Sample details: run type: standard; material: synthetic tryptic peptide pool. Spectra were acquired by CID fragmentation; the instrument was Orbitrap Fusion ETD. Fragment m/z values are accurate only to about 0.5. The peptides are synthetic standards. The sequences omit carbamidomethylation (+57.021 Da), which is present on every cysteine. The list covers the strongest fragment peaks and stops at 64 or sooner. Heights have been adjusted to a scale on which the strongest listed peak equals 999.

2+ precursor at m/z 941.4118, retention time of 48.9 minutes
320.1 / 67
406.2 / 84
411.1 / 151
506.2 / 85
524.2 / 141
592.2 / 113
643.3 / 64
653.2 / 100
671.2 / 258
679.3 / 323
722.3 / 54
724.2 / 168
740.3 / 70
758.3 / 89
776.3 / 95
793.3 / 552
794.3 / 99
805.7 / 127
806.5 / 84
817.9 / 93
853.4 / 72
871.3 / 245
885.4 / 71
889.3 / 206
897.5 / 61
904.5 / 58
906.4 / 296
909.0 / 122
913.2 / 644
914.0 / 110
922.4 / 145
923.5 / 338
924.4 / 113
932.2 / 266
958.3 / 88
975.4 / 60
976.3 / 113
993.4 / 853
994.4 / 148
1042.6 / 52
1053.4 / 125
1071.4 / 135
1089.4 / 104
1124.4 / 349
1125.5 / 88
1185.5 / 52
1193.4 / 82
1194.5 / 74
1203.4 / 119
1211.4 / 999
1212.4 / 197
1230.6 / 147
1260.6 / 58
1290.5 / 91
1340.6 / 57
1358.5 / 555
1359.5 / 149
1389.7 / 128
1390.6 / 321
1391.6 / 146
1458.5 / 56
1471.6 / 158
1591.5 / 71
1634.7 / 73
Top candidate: SCYLFSMSLNSWDGSK [0.99]
Modifications: only the fixed ones
Theoretical neutral mass: 1880.8073 Da
Bond coverage: 12 of 15
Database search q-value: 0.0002
Observed mass: 1880.809 Da
Order not fixed by the main ion series: S1-C2, G14-K16
Assignments:
  406.2 y4
  411.1 b3
  506.2 b4-H2O
  524.2 b4
  592.2 y5
  643.3 a5
  653.2 b5-H2O
  671.2 b5
  679.3 y6
  740.3 b6-H2O
  758.3 b6
  776.3 y7-NH3
  793.3 y7
  794.3 y7 M+1
  817.9 y14++
  871.3 b7-H2O
  889.3 b7
  906.4 y8
  932.2 p-H2O++
  958.3 b8-H2O
  975.4 y9-H2O
  976.3 b8
  993.4 y9
  994.4 y9 M+1
  1071.4 b9-H2O
  1089.4 b9
  1124.4 y10
  1125.5 y10 M+1
  1185.5 b10-H2O
  1193.4 y11-H2O
  1203.4 b10
  1211.4 y11
  1212.4 y11 M+1
  1290.5 b11
  1340.6 y12-H2O
  1358.5 y12
  1359.5 y12 M+1
  1458.5 b12-H2O
  1471.6 y13
  1591.5 b13
  1634.7 y14